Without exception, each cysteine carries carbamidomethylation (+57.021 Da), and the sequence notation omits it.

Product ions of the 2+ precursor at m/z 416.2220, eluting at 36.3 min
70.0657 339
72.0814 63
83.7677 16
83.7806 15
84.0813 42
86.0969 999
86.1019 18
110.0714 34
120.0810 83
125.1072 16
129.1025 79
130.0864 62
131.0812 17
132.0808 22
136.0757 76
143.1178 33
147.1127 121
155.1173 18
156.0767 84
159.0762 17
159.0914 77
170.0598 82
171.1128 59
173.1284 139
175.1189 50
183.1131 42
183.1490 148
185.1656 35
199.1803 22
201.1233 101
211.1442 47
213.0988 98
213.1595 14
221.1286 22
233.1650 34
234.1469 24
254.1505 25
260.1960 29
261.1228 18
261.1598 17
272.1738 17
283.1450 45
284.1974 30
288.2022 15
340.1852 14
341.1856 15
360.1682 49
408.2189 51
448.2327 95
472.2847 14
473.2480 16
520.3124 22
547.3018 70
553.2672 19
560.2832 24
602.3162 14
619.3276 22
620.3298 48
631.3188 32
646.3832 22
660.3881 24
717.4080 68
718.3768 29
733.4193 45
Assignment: LSASLFGH
Assignment confidence: very strong
Mods: none | Elemental formula: C38H58N10O11 | Explained intensity: 45% | Bond coverage: 6 of 7 | Termini: one end was not made by the enzyme | Residues the ladder does not order: L1-S2
Peak annotations: 156.0767 is y1, 213.0988 is y2, 360.1682 is y3, 473.2480 is y4, 560.2832 is y5, 631.3188 is y6, 201.1233 is b2, 183.1131 is b2-H2O, 254.1505 is b3-H2O, 341.1856 is b4-H2O, 173.1284 is a2, 131.0812 is internal SA-CO, 159.0762 is internal SA, 233.1650 is internal LF-CO, 261.1598 is internal LF, 86.0969 is imm(L/I), 110.0714 is imm(H), 120.0810 is imm(F)

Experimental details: Source organism: Psylliodes chrysocephalus. Recorded for this sample: material: whole body, adult females (pool of 4). Digestion enzyme: trypsin. Instrument and fragmentation method: Q Exactive, HCD.